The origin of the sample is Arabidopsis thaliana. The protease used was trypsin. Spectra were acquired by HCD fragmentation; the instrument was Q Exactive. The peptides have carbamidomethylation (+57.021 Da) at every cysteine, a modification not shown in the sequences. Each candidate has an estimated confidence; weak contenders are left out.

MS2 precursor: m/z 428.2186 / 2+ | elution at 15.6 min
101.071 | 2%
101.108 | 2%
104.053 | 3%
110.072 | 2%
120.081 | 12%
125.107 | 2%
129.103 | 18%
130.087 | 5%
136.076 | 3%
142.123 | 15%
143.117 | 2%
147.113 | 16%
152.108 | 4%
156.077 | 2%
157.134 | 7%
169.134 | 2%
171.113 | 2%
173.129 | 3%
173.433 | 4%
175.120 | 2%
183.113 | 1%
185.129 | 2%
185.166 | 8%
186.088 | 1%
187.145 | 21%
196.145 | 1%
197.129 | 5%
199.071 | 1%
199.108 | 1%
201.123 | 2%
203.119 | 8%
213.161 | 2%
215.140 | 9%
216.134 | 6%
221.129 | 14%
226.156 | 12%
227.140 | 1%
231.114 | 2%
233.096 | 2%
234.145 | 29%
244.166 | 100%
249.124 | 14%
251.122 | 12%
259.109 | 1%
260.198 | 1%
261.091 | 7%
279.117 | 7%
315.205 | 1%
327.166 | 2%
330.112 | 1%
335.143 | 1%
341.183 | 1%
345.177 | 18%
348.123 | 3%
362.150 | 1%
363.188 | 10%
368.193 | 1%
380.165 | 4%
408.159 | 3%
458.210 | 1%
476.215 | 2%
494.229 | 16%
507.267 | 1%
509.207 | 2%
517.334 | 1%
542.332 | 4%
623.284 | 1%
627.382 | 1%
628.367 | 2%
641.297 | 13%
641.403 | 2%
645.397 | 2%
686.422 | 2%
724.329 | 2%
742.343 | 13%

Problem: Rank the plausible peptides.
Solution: ITFMESK
Est. probability: 0.99

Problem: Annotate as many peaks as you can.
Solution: y_1 = 147.113; y_2 = 234.145; y_3 = 363.188; y_4 = 494.229; y_5 = 641.297; y_6 = 742.343; b_2 = 215.140; y_1-H2O = 129.103; y_1-NH3 = 130.087; y_2-H2O = 216.134; y_3-H2O = 345.177; y_4-H2O = 476.215; y_5-H2O = 623.284; y_6-H2O = 724.329; b_2-H2O = 197.129; a_2 = 187.145; int(MES-H2O) = 330.112; int(MES) = 348.123; int(TFM) = 380.165; int(FME) = 408.159; int(TFME) = 509.207; imm(K) = 101.108; imm(M) = 104.053; imm(F) = 120.081